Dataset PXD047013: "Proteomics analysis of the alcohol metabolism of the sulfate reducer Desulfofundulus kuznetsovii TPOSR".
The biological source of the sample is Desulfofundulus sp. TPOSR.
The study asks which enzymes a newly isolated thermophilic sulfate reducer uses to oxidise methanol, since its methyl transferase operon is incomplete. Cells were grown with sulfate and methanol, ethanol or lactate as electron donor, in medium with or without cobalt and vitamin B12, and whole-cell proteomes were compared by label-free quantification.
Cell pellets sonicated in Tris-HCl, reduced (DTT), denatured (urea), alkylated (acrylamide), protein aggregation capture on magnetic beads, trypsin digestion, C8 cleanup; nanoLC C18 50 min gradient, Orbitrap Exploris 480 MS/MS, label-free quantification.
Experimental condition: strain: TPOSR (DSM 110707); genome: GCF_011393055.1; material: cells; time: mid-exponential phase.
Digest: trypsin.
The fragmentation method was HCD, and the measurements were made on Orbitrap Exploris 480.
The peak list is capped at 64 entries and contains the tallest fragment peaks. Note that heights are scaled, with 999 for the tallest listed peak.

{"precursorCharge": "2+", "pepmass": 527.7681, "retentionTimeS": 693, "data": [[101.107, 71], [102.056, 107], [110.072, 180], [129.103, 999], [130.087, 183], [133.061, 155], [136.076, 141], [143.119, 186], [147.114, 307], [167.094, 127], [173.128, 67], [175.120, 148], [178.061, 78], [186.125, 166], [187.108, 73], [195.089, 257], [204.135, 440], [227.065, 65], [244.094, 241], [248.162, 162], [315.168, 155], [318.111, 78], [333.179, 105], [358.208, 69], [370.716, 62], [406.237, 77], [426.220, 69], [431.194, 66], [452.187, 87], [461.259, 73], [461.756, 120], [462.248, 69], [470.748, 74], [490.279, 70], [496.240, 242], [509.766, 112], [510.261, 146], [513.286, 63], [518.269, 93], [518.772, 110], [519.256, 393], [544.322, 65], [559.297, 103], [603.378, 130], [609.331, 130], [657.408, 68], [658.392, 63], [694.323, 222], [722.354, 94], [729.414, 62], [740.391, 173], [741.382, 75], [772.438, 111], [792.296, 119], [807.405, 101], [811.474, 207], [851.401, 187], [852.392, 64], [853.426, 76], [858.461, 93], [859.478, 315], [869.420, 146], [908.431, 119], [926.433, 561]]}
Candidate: KGEMLYEGK
Confidence: 99%
Monoisotopic mass: 1053.5165 Da
Cleavages seen: 8 of 8
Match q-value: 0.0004
From protein: Phosphoribosylaminoimidazole-succinocarboxamide synthase (purC, A0A1M6IVI9)
Position in protein: 3-11
Peptide ends: one end was not made by the enzyme
Peaks accounted for: 129.10 y1-18, 926.43 y8, 204.14 y2, 519.26 precursor-17(2+), 147.11 y1, 496.24 y4, 851.40 b7, 130.09 y1-17, 186.13 b2, 315.17 b3, 869.42 y7, 136.08 imm(Y), 609.33 y5, 908.43 b8, 102.06 imm(E), 333.18 y3, 559.30 b5, 722.35 b6, 318.11 int GEM, 187.11 y2-17, 101.11 a1, 852.39 y7-17